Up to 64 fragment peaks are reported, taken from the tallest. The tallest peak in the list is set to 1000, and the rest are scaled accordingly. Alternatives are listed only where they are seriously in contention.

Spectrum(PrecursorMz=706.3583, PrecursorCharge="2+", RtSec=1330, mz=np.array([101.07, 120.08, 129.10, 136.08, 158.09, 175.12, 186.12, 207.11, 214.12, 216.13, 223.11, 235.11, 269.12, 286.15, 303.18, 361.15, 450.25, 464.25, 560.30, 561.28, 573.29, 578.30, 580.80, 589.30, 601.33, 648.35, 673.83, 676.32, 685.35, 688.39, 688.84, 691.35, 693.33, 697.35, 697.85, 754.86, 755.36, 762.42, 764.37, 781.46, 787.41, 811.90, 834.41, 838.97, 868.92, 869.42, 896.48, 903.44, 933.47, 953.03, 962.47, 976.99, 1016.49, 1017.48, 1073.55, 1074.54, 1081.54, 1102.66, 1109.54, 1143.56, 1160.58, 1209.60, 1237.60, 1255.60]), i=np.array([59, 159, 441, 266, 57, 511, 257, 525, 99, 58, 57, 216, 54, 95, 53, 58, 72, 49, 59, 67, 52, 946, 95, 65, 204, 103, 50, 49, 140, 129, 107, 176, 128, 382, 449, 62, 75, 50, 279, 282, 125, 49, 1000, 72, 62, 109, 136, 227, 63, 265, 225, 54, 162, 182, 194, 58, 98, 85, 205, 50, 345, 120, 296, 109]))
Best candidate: SFSGLRADQFQR (99%)
PTMs: none
Molecular formula: C61H94N20O19
Theoretical neutral mass: 1410.7004 Da
Mass error: +1.2 ppm
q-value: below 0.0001
From protein: Histidinol dehydrogenase (Amuc_1714, B2UMH6)
Location: 377-388
Protein's organism: Akkermansia muciniphila
Explained peaks: imm. Q 101.07; imm. F 120.08; y_1-NH3 158.09; y_1 175.12; a_2 207.11; b_2 235.11; y_2-NH3 286.15; y_2 303.18; b_4-H2O 361.15; y_3 450.25; y_4-H2O 560.30; y_4-NH3 561.28; y_4 578.30; y_10-NH3++ 580.80; y_10++ 589.30; b_6 648.35; y_5 693.33; prec-H2O++ 697.35; prec-NH3++ 697.85; y_6 764.37; b_8 834.41; y_7-NH3 903.44; b_9 962.47; y_9-NH3 1073.55; a_10 1081.54; b_10 1109.54; y_10-NH3 1160.58; a_11 1209.60; b_11 1237.60

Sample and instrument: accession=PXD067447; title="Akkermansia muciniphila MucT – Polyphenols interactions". The sample under study is from Akkermansia muciniphila ATCC BAA-835. Sample details: strain: MucT (ATCC BAA-835); material: cells; medium: basal medium; treatment: vehicle control; time: 21 h. Peptides were generated by digestion with trypsin. Instrument: Orbitrap Exploris 480; fragmentation: HCD.